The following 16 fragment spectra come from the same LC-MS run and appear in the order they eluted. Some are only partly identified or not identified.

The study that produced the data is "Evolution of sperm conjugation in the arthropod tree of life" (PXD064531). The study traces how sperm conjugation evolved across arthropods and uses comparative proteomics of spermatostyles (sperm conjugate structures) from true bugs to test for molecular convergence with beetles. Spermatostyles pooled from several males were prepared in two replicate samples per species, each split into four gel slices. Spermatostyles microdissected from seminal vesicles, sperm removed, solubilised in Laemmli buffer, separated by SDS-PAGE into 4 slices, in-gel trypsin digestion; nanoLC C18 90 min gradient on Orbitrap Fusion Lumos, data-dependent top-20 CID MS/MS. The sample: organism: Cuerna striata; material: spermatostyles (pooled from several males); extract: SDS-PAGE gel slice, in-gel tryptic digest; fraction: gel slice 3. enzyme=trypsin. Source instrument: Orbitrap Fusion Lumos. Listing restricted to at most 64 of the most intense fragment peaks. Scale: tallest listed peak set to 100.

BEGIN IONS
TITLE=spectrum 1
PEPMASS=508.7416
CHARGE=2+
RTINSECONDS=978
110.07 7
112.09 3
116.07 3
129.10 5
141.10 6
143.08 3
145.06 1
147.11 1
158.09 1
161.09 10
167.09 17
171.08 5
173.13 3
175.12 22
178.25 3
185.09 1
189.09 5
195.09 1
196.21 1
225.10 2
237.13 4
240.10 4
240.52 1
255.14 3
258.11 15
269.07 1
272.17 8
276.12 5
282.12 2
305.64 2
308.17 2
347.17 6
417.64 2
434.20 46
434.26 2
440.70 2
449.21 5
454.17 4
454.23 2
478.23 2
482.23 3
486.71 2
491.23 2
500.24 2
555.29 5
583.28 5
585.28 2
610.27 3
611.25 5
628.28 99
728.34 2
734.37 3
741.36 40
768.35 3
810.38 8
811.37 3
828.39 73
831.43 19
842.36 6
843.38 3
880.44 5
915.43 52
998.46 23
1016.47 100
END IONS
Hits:
1) TSSIH[+57.0215]SGDR, high, 90%
Modifications: carbamidomethylation on H5
Elemental formula: C39H65N15O17
Monoisotopic mass: 1015.4683 Da
Bonds covered: 7 of 8
Annotated peaks:
  110.07 imm H
  112.09 imm R-NH3
  145.06 int(SG)
  158.09 y1-NH3+
  161.09 a2+
  171.08 b2-H2O+
  175.12 y1+
  189.09 b2+
  258.11 b3-H2O+
  276.12 b3+
  305.64 y5-H2O++
  347.17 y3+
  434.20 y4+
  449.21 y8-H2O++
  454.17 int(H[+57.0215]SGD)
  555.29 a5+
  583.28 b5+
  610.27 y5-H2O+
  611.25 y5-NH3+
  628.28 y5+
  741.36 y6+
  810.38 y7-H2O+
  811.37 y7-NH3+
  828.39 y7+
  842.36 b8+
  915.43 y8+
  1016.47 p+

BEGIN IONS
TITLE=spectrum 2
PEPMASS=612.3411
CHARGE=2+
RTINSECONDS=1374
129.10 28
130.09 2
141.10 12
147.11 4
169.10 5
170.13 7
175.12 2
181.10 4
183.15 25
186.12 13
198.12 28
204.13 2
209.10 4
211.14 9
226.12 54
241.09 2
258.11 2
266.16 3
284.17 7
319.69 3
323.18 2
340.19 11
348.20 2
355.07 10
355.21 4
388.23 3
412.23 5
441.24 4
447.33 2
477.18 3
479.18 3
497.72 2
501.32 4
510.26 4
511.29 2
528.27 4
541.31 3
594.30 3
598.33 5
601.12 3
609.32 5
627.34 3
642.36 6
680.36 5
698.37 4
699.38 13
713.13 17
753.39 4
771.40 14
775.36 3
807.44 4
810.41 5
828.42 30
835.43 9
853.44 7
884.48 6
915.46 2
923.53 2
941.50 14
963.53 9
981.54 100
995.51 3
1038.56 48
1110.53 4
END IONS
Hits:
1) GK[+57.0215]PIETSVAHK, very low, 25%
2) [+57.0215]-GKPIETSVAHK, very low, 20%
3) GKPIETSVAH[+57.0215]K, very low, 20%
4) GKPIE[+57.0215]TSVAHK, very low, 5%
Annotated peaks for the leading candidate:
  129.10 y1-H2O+
  130.09 y1-NH3+
  147.11 y1+
  226.12 b2-NH3+
  266.16 y2-H2O+
  284.17 y2+
  340.19 int(PIE)
  355.21 y3+
  441.24 int(PIET)
  528.27 int(PIETS)
  541.31 y5+
  627.34 int(PIETSV)
  642.36 y6+
  771.40 y7+
  884.48 y8+
  963.53 y9-H2O+
  981.54 y9+

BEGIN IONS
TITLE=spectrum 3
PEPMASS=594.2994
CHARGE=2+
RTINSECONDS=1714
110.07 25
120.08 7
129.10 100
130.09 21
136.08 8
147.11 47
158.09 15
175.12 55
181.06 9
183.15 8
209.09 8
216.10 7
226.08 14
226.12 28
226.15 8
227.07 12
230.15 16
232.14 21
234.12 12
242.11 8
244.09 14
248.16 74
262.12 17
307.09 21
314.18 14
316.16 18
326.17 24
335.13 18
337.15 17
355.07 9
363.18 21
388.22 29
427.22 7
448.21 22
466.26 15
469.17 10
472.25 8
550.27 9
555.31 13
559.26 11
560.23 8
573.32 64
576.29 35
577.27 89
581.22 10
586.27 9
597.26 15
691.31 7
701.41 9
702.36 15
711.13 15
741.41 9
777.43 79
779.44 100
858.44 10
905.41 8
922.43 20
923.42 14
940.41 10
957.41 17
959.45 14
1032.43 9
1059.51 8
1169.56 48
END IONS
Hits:
1) QDENKPIDTK, very high, 99%
Modifications: none
Elemental formula: C49H82N14O20
Monoisotopic mass: 1186.5830 Da
Bonds covered: 7 of 9
Annotated peaks:
  129.10 y1-H2O+
  130.09 y1-NH3+
  147.11 y1+
  216.10 a2+
  226.08 b2-H2O+
  227.07 b2-NH3+
  230.15 y2-H2O+
  244.09 b2+
  248.16 y2+
  363.18 y3+
  427.22 int(PIDT)
  469.17 b4-H2O+
  555.31 y5-H2O+
  573.32 y5+
  597.26 b5-H2O+
  701.41 y6+
  922.43 b8-H2O+
  1059.51 y9+

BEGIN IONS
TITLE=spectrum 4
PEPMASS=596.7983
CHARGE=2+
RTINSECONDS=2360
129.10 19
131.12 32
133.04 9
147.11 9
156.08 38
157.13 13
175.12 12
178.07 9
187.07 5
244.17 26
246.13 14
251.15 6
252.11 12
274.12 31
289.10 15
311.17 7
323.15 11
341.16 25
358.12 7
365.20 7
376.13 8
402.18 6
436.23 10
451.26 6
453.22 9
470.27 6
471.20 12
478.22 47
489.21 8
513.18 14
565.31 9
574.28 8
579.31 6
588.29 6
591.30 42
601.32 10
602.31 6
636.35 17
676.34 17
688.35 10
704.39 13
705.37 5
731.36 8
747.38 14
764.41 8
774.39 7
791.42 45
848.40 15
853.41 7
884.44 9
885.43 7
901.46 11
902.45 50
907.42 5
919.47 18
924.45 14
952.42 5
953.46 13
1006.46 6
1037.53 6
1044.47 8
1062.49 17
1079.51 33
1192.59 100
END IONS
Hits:
1) LC[+57.0215]QSILHNAH, very high, 99%
Modifications: carbamidomethylation on C2
Elemental formula: C50H81N17O15S
Monoisotopic mass: 1191.5819 Da
Bonds covered: 8 of 9
Annotated peaks:
  133.04 imm C(cam)
  156.08 y1+
  246.13 a2+
  251.15 int(LH)
  252.11 int(HN)
  274.12 b2+
  289.10 int(C[+57.0215]Q)
  323.15 y3-H2O+
  341.16 y3+
  358.12 int(C[+57.0215]QS-H2O)
  365.20 int(LHN)
  376.13 int(C[+57.0215]QS)
  402.18 b3+
  436.23 int(LHNA)
  471.20 b4-H2O+
  478.22 y4+
  489.21 b4+
  588.29 p-NH3++
  591.30 y5+
  704.39 y6+
  774.39 y7-NH3+
  791.42 y7+
  901.46 y8-H2O+
  902.45 y8-NH3+
  1037.53 b9+
  1079.51 y9+
  1192.59 p+

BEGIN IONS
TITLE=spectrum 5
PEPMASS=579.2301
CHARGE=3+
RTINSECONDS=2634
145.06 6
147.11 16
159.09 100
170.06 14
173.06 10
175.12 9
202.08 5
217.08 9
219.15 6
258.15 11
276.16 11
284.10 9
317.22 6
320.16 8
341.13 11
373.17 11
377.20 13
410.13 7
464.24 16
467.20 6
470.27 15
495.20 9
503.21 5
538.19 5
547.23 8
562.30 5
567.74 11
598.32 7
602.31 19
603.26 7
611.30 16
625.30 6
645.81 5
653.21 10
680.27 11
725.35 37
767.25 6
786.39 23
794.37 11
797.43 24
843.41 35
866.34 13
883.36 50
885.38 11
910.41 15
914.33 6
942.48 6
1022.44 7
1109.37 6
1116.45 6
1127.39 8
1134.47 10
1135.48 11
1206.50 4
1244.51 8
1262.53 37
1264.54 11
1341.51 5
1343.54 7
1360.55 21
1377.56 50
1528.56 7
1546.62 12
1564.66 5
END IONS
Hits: unassigned

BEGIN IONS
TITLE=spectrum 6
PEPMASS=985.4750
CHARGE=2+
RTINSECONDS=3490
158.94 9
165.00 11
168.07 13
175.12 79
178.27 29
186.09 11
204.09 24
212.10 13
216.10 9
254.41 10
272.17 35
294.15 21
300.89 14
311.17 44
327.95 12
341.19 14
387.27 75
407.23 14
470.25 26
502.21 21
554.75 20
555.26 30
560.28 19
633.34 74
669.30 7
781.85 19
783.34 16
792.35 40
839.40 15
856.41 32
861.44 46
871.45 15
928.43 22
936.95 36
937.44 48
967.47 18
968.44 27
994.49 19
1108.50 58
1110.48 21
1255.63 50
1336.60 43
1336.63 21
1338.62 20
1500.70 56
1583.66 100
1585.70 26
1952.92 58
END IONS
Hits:
1) GQQRPMTGHDIDMDLVR at M+1, high, 90%
Modifications: none
Elemental formula: C80H133N27O27S2
Monoisotopic mass: 1967.9306 Da
Bonds covered: 7 of 16
Annotated peaks:
  175.12 y1+
  186.09 b2+
  387.27 y3+
  470.25 b4+
  554.75 b10++
  633.34 y5+
  783.34 b14-NH3++
  839.40 b8-NH3+
  856.41 b8+
  861.44 y7+
  1108.50 b10+
  1336.60 b12+

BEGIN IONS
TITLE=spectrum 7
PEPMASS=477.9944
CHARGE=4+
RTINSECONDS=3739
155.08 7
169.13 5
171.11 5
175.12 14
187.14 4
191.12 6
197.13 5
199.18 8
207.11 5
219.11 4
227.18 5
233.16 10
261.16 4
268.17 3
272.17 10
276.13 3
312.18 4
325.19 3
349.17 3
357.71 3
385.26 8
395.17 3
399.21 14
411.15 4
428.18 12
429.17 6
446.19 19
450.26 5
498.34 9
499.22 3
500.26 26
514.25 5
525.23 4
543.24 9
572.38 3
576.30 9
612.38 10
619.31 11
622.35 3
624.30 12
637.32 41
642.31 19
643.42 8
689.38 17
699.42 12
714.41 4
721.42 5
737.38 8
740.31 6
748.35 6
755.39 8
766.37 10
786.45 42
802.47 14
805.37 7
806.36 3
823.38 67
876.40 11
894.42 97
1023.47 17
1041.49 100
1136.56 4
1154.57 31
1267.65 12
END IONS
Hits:
1) QSETPVLLFAGEHTSHR, very high, 99%
Modifications: none
Elemental formula: C83H129N25O27
Monoisotopic mass: 1907.9490 Da
Bonds covered: 13 of 16
Annotated peaks:
  169.13 int(PV-CO)
  175.12 y1+
  191.12 int(FA-CO)
  197.13 int(PV)
  199.18 int(LL-CO)
  219.11 int(FA)
  227.18 int(LL)
  233.16 int(LF-CO)
  261.16 int(LF)
  276.13 int(FAG)
  312.18 y2+
  395.17 int(AGEH)
  399.21 y3+
  428.18 b4-H2O+
  446.19 b4+
  500.26 y4+
  525.23 b5-H2O+
  543.24 b5+
  619.31 y5-H2O+
  624.30 b6-H2O+
  637.32 y5+
  642.31 b6+
  737.38 b7-H2O+
  748.35 y6-H2O+
  755.39 b7+
  766.37 y6+
  805.37 y7-H2O+
  823.38 y7+
  876.40 y8-H2O+
  894.42 y8+
  1041.49 y9+
  1136.56 y10-H2O+
  1154.57 y10+
  1267.65 y11+

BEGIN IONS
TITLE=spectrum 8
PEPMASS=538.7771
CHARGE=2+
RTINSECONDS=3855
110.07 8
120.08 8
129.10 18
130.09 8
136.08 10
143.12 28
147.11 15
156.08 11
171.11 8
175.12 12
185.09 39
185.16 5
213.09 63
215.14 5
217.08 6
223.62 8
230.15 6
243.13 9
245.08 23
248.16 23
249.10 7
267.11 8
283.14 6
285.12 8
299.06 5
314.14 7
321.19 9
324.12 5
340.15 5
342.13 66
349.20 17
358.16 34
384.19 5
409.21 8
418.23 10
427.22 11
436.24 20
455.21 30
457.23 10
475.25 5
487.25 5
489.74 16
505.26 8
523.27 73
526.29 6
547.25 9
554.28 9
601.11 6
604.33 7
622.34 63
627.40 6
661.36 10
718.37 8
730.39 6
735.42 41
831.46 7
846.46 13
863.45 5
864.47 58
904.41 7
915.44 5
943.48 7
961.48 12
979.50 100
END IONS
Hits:
1) PDELVSSTTK, very high, 99%
Modifications: none
Elemental formula: C45H77N11O19
Monoisotopic mass: 1075.5397 Da
Bonds covered: 8 of 9
Annotated peaks:
  129.10 y1-H2O+
  130.09 y1-NH3+
  147.11 y1+
  185.09 a2+
  213.09 b2+
  215.14 int(EL-CO)
  217.08 int(DE-CO)
  230.15 y2-H2O+
  243.13 int(EL)
  245.08 int(DE)
  248.16 y2+
  314.14 a3+
  324.12 b3-H2O+
  340.15 int(DEL-H2O)
  342.13 b3+
  358.16 int(DEL)
  418.23 y4-H2O+
  427.22 a4+
  436.24 y4+
  455.21 b4+
  457.23 int(DELV)
  505.26 y5-H2O+
  523.27 y5+
  526.29 a5+
  554.28 b5+
  604.33 y6-H2O+
  622.34 y6+
  735.42 y7+
  846.46 y8-H2O+
  864.47 y8+
  961.48 y9-H2O+
  979.50 y9+

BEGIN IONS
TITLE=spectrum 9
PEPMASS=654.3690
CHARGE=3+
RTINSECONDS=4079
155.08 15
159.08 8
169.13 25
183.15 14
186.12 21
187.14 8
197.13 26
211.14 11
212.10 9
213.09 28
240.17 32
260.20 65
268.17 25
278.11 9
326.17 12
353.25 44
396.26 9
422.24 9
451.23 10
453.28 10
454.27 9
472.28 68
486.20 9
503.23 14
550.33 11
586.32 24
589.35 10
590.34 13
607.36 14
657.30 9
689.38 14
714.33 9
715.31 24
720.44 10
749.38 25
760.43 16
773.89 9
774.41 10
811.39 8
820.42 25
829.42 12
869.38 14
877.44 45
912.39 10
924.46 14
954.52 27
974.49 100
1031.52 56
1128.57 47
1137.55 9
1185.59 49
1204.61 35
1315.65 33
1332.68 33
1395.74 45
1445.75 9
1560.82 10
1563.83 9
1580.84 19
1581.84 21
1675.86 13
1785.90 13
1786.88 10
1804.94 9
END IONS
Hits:
1) LAT[-18.0106]IGKPLGPGPGAYNPDLK, low, 50%
Annotated peaks:
  169.13 int(T[-18.0106]I-CO)
  183.15 int(PL-CO)
  186.12 int(GK)
  197.13 int(T[-18.0106]I)
  211.14 int(PL)
  212.10 int(NP)
  213.09 int(PD)
  240.17 a3+
  260.20 y2+
  268.17 b3+
  278.11 int(YN)
  326.17 int(PDL)
  396.26 int(IGKP)
  422.24 int(PLGPG)
  454.27 y4-H2O+
  472.28 y4+
  503.23 int(PGAYN)
  586.32 y5+
  749.38 y6+
  820.42 y7+
  877.44 y8+
  974.49 y9+
  1031.52 y10+
  1128.57 y11+
  1185.59 y12+
  1395.74 y14+
  1563.83 y16-NH3+
  1580.84 y16+
  1581.84 y16+ M+1

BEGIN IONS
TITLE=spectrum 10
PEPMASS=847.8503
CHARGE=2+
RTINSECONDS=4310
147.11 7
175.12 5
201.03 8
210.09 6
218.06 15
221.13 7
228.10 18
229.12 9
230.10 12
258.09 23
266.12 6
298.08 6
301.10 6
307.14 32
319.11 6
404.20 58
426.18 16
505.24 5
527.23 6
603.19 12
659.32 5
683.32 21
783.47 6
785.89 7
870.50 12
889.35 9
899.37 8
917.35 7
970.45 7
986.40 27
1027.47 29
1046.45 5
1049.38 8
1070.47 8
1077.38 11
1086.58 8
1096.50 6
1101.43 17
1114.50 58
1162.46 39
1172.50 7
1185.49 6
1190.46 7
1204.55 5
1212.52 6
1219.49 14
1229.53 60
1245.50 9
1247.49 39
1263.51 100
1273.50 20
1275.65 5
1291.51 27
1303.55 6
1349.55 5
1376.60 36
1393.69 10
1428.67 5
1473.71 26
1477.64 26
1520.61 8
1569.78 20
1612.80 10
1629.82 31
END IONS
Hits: unknown

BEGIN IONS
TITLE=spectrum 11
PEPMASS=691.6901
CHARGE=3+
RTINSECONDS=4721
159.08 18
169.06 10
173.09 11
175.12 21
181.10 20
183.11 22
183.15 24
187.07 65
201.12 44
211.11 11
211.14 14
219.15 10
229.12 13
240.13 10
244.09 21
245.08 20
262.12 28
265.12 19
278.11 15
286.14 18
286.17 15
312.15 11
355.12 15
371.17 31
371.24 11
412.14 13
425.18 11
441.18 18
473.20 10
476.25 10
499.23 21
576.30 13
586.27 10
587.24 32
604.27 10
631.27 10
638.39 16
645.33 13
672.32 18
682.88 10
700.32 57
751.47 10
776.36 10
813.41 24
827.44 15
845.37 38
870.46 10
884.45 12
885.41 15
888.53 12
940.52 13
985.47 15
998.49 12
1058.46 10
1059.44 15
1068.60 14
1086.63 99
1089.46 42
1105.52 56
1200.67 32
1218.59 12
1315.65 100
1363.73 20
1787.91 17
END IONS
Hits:
1) GEVFNYYNPTHLH[+57.0215]LAIK, low, 60%
2) GEVFNYYNPTHLHLAIK[+57.0215], very low, 10%
Annotated peaks for the leading candidate:
  159.08 a2+
  169.06 b2-H2O+
  187.07 b2+
  286.14 b3+
  425.18 int(FNY)
  638.39 y5+
  751.47 y6+
  888.53 y7+
  1086.63 y9+
  1200.67 y10+
  1363.73 y11+
  1787.91 y14+

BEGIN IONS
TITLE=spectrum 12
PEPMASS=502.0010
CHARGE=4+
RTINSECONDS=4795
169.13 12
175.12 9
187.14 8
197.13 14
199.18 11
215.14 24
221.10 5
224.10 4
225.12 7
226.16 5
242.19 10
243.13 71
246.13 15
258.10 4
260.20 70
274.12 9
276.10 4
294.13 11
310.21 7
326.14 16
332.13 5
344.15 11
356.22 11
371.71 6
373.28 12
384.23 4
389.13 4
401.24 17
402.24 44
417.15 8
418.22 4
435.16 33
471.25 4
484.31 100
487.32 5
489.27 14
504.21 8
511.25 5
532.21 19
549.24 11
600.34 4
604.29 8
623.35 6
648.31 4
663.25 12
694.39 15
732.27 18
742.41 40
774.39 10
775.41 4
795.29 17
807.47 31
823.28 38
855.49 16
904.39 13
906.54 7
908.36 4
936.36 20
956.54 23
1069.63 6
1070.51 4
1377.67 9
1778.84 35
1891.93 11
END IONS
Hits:
1) HHC[+57.0215]PMC[+57.0215]LITLGT[-18.0106]LSPGTK, high, 85%
Modifications: carbamidomethylation on C3, carbamidomethylation on C6 and dehydration on T12
Elemental formula: C86H141N25O24S3
Monoisotopic mass: 2003.9743 Da
Bonds covered: 10 of 17
Annotated peaks:
  332.13 b5++
  371.71 y8++
  384.23 y4-H2O+
  389.13 int(C[+57.0215]PM)
  402.24 y4+
  417.15 b3-H2O+
  435.16 b3+
  471.25 y5-H2O+
  489.27 y5+
  504.21 a4+
  532.21 b4+
  663.25 b5+
  742.41 y8+
  795.29 a6+
  823.28 b6+
  855.49 y9+
  936.36 b7+
  956.54 y10+
  1069.63 y11+

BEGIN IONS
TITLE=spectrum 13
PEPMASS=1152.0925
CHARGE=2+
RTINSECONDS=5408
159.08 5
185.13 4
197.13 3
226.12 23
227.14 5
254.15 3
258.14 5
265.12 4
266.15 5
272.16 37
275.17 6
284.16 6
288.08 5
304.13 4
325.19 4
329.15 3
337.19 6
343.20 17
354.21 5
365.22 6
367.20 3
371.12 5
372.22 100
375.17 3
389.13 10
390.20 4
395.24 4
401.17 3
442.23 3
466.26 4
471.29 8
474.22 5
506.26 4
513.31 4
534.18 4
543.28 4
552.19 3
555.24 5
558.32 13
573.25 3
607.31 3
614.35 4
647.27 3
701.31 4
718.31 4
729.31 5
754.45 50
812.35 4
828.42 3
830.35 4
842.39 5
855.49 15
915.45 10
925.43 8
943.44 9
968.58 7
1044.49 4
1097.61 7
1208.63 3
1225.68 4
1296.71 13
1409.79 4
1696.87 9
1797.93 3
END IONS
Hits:
1) SALAYTN[+0.9840]GDIAQELTPVSVPQK, high, 95%
Modifications: deamidation on N7
Elemental formula: C101H163N25O36
Monoisotopic mass: 2302.1693 Da
Bonds covered: 16 of 21
Annotated peaks:
  159.08 b2+
  185.13 int(AL)
  197.13 int(PV)
  226.12 int(PQ)
  254.15 b3-H2O+
  258.14 y2-NH3+
  265.12 int(YT)
  266.15 int(PVS-H2O)
  272.16 b3+
  275.17 y2+
  284.16 int(PVS)
  288.08 int(N[+0.9840]GD)
  325.19 b4-H2O+
  329.15 int(AQE)
  343.20 b4+
  354.21 y3-H2O+
  372.22 y3+
  389.13 int(TN[+0.9840]GD)
  401.17 int(N[+0.9840]GDI)
  471.29 y4+
  506.26 b5+
  558.32 y5+
  607.31 b6+
  754.45 y7+
  855.49 y8+
  968.58 y9+
  1097.61 y10+
  1225.68 y11+
  1296.71 y12+
  1409.79 y13+
  1696.87 y16+
  1797.93 y17+

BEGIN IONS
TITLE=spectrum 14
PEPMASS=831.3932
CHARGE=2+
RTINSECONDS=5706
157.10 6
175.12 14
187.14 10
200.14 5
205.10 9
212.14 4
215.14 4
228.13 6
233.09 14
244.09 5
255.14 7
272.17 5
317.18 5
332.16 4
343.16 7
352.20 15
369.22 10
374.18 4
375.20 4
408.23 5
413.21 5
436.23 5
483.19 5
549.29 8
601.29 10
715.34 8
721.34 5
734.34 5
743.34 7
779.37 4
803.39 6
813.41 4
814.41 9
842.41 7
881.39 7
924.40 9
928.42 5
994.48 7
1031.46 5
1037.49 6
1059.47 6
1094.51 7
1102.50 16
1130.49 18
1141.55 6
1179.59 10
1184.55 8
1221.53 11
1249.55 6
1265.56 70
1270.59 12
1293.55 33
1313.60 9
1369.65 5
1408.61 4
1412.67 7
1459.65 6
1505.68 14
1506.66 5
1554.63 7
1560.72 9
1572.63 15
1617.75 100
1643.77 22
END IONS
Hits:
1) TMVEFLGQMAYPPR plus a sodium ion in place of a proton (+21.982 Da), site not determined, high, 90%
Annotated peaks:
  175.12 y1+
  205.10 a2+
  233.09 b2+
  255.14 y2-NH3+
  272.17 y2+
  332.16 b3+
  352.20 y3-NH3+
  369.22 y3+
  483.19 b4+
  715.34 y12++
  743.34 b6+
  928.42 b8+
  1031.46 a9+
  1059.47 b9+
  1102.50 a10+
  1130.49 b10+
  1179.59 y10+
  1265.56 a11+
  1293.55 b11+
  1313.60 y11-NH3+
  1412.67 y12-NH3+
  1560.72 y13+

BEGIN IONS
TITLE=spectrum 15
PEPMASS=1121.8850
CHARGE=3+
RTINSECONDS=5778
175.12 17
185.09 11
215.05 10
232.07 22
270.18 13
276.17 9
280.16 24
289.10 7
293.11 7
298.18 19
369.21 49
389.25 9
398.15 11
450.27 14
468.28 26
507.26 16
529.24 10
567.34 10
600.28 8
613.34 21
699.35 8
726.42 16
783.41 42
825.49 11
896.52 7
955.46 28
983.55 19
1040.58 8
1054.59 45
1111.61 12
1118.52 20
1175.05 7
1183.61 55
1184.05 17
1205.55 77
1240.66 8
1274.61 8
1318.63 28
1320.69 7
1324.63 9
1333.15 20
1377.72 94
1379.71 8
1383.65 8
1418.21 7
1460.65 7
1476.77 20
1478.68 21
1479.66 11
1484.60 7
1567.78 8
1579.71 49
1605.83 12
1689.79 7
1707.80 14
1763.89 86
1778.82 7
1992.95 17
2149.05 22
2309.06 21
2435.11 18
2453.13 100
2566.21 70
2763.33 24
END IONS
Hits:
1) AC[+57.0215]PSIAVVLSGC[+57.0215]GVNDGTEVHE[+57.0215]ASAVLSHITR, low, 50%
2) AC[+57.0215]PSIAVVLSGC[+57.0215]GVNDGTEVH[+57.0215]EASAVLSHITR, very low, 25%
Annotated peaks for the leading candidate:
  175.12 y1+
  185.09 int(PS)
  232.07 b2+
  270.18 int(AVV)
  276.17 y2+
  280.16 int(PSI-H2O)
  298.18 int(PSI)
  369.21 int(PSIA)
  389.25 y3+
  398.15 b4-H2O+
  468.28 int(PSIAV)
  529.24 b5+
  567.34 int(PSIAVV)
  600.28 b6+
  613.34 y5+
  699.35 b7+
  726.42 y6+
  825.49 y7+
  896.52 y8+
  983.55 y9+
  1054.59 y10+
  1175.05 y22-NH3++
  1240.66 y11+
  1274.61 y24-H2O++
  1324.63 y25-NH3++
  1333.15 y25++
  1377.72 y12+
  1418.21 y27++
  1476.77 y13+
  1479.66 b29-NH3++
  1605.83 y14+
  1763.89 y16+
  1992.95 y18+
  2149.05 y20+
  2309.06 y21+
  2435.11 y23-H2O+
  2453.13 y23+
  2566.21 y24+

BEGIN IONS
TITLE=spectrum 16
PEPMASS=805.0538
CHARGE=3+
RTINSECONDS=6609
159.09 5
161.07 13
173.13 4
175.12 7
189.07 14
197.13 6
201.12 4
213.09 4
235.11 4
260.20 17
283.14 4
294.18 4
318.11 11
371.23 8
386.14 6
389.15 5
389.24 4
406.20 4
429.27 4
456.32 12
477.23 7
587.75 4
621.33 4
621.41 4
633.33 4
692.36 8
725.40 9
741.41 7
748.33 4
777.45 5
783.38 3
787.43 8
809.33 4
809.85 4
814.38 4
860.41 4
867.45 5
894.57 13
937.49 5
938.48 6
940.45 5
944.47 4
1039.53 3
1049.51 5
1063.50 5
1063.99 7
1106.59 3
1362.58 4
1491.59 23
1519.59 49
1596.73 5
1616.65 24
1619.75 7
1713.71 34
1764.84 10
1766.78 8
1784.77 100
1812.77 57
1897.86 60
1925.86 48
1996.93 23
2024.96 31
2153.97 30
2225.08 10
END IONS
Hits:
1) GMEAFLTVAQGSC[+57.0215]EPPVLVELK plus a calcium ion in place of two protons (+37.947 Da), site not determined, high, 90%
Annotated peaks:
  161.07 a2+
  173.13 int(TV-CO)
  189.07 b2+
  197.13 int(PV)
  201.12 int(TV)
  260.20 y2+
  294.18 int(PPV)
  318.11 b3+
  371.23 y3-H2O+
  389.15 b4+
  389.24 y3+
  894.57 y8+
  1039.53 y19-H2O++
  1491.59 a14+
  1519.59 b14+
  1616.65 b15+
  1713.71 b16+
  1764.84 y16+
  1784.77 a17+
  1812.77 b17+
  1897.86 a18+
  1925.86 b18+
  2153.97 b20+
  2225.08 y20+